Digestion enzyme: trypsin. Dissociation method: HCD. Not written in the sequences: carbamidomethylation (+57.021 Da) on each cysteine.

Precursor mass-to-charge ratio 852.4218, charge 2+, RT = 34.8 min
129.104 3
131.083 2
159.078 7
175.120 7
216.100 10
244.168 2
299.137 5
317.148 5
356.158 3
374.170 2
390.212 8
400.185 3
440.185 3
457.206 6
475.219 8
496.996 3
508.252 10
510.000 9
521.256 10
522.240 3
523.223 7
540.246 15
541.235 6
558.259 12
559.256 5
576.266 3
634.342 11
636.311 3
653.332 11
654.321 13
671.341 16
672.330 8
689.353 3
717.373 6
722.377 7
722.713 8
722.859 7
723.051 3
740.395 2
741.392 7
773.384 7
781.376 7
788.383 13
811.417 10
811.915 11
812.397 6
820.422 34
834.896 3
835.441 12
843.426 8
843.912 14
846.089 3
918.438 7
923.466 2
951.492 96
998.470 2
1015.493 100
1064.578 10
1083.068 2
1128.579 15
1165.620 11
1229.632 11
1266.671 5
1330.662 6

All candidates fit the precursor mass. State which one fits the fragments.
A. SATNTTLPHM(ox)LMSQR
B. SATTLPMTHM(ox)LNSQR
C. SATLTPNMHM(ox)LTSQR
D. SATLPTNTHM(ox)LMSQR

Final answer: A, SATNTTLPHM(ox)LMSQR.

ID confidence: secure
Labelled peaks: 175.12: y1, 390.21: y3, 521.26: y4, 634.34: y5, 781.38: y6, 918.44: y7, 1015.49: y8, 508.25: y8(2+), 1128.58: y9, 1229.63: y10, 1330.66: y11, 722.86: y12(2+), 773.38: y13(2+), 159.08: b2, 374.17: b4, 475.22: b5, 576.27: b6, 689.35: b7, 923.47: b9, 717.37: y6-64, 951.49: y8-64, 998.47: y8-17, 1064.58: y9-64, 1165.62: y10-64, 1266.67: y11-64, 356.16: b4-18, 457.21: b5-18, 558.26: b6-18, 671.34: b7-18, 672.33: b7-17, 131.08: a2, 820.42: prec-64(2+), 843.43: prec-18(2+), 843.91: prec-17(2+), 216.10: internal TN, 299.14: internal TNT-18, 317.15: internal TNT